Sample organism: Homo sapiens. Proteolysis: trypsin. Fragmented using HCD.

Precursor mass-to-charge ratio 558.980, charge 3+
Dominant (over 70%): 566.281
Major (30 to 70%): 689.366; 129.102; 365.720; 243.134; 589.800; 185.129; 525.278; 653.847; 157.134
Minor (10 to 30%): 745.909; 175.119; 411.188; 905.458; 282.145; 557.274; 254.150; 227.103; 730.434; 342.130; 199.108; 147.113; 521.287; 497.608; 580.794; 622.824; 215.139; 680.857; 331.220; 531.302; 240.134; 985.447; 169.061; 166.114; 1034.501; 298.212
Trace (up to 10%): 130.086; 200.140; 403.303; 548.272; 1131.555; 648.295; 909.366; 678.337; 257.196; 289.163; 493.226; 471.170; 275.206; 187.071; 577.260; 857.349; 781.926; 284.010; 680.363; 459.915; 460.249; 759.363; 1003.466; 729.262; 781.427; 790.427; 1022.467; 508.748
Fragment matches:
m/z 175.119: y1
m/z 331.220: y2
m/z 166.114: y2(2+)
m/z 531.302: y4
m/z 730.434: y6
m/z 365.720: y6(2+)
m/z 525.278: y9(2+)
m/z 589.800: y10(2+)
m/z 653.847: y11(2+)
m/z 689.366: y12(2+)
m/z 459.915: y12(3+)
m/z 745.909: y13(2+)
m/z 497.608: y13(3+)
m/z 781.427: y14(2+)
m/z 521.287: y14(3+)
m/z 185.129: b2
m/z 298.212: b3
m/z 580.794: y10-H2O(2+)
m/z 680.363: y12-H2O(2+)
m/z 680.857: y12-NH3(2+)
m/z 157.134: a2
m/z 460.249: y12(3+) iso1
m/z 781.926: y14(2+) iso1
Suggested sequence: LAIAKEFGDKAAERR
P(correct): 99%
Formula: C73H123N23O22
Monoisotopic mass: 1673.9213 Da
Explained intensity: 43%
Backbone bonds with an ion: 10 of 14
Organism: Homo sapiens
Order not shown by the fragments: F7-D9, K10-A11, A12-E13